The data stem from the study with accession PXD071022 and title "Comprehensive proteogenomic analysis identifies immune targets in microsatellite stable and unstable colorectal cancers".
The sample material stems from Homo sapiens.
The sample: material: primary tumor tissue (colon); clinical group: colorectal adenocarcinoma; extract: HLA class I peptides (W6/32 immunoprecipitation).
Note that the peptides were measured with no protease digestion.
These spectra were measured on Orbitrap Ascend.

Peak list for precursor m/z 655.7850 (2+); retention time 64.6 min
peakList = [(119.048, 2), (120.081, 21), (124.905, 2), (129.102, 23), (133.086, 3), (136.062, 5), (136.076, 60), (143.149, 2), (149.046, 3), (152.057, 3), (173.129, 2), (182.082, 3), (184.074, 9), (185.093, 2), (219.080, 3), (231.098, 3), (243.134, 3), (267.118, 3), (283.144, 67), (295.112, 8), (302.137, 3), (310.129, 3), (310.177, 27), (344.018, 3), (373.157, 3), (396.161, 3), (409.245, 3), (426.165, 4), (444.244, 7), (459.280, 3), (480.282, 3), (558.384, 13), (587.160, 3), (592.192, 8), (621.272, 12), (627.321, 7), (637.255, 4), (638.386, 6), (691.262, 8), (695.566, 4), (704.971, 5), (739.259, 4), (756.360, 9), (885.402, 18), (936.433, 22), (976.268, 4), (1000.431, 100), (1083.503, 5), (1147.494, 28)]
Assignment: YFDEEM[Oxidation]AVKY (prob. 99%)
Modified residues: oxidation on M6
Elemental formula: C60H83N11O20S
Theoretical neutral mass: 1309.5537 Da
Mass error: +1.4 ppm
Cleavages seen: 9 of 9
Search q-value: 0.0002
Neutral mass: 1309.555 Da
Residues whose order the peaks leave open: none
Peaks accounted for:
* 120.081 = F immonium
* 136.076 = Y immonium
* 182.082 = y1
* 219.080 = int. M[Oxidation]A
* 283.144 = a2
* 310.177 = y2
* 409.245 = y3
* 426.165 = b3
* 480.282 = y4
* 627.321 = y5
* 756.360 = y6
* 885.402 = y7
* 936.433 = y8-CH4SO
* 1000.431 = y8
* 1083.503 = y9-CH4SO
* 1147.494 = y9